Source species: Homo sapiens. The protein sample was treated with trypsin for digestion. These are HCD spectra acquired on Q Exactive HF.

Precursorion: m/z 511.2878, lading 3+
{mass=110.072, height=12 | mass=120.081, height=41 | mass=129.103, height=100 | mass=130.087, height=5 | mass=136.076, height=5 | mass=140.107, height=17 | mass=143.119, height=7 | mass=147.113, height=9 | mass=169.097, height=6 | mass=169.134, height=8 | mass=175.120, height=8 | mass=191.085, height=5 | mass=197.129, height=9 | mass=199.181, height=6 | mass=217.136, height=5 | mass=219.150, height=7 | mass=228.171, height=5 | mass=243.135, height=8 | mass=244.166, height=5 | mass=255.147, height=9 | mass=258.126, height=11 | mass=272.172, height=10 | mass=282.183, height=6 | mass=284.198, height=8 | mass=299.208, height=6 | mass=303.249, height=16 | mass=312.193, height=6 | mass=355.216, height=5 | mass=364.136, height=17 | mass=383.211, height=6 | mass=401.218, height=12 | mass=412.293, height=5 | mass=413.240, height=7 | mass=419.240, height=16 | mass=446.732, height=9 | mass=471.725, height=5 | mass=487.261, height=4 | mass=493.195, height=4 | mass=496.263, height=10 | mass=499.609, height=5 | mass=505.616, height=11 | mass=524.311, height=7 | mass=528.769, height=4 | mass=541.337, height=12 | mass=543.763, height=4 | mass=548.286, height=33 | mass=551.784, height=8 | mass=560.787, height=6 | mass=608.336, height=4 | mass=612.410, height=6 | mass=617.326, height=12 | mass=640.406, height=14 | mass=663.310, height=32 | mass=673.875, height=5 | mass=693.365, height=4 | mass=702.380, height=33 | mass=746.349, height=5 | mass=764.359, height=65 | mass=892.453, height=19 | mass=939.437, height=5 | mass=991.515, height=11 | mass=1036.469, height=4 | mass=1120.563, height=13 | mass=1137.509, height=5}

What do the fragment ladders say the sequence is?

The neutral mass of the precursor (m/z 511.2878, 3+) is 1530.842 Da.

The y-ion series, read from the C-terminus, with a start of 19.018 (water plus a proton):
y1 175.120: +156.102 = R
y2 272.172: +97.052 = P
y3 419.240: +147.068 = F
y4 548.286: +129.046 = E
y5 663.310: +115.024 = D
y6 764.359: +101.049 = T
y7 892.453: +128.094 = K
y8 991.515: +99.062 = V
y9 1120.563: +129.048 = E
Difference between MH+ and the last y ion: 411.29 = a gap that this step does not resolve

b ladder, starting at 1.007 for a proton, read from the N-terminus:
b ion 299.208: +298.201 = a gap that this step does not resolve
b ion 412.293: +113.085 = L/I
b ion 541.337: +129.044 = E
b ion 640.406: +99.069 = V

These steps get as far as (298.201 Da)LEVKTDEFPR, leaving the gaps open. I and L are not distinguished.

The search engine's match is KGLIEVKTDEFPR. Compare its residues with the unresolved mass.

KGL weighs 298.200, for the gap of 298.201.
Calculated mass 1530.841 Da; observed 1530.842 Da.

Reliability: 0.99
Ions assigned: 764.36 y6, 120.08 immonium F, 548.29 y4, 702.38 y12^2, 663.31 y5, 892.45 y7, 419.24 y3, 640.41 b6, 1120.56 y9, 617.33 y10^2, 541.34 b5, 991.52 y8, 505.62 parent-NH3^3, 272.17 y2, 496.26 y8^2, 446.73 y7^2, 255.15 y2-NH3, 175.12 y1, 551.78 y9-H2O^2, 284.20 internal GLI, 243.14 internal IE, 524.31 b5-NH3, 413.24 internal GLIE, 282.18 b3-NH3, 169.10 b2-NH3, 312.19 b6-NH3^2, 612.41 a6, 560.79 y9^2, 299.21 b3, 412.29 b4, 228.17 internal VK, 746.35 y6-H2O, 673.88 y11^2, 493.20 internal TDEF, 487.26 y8-H2O^2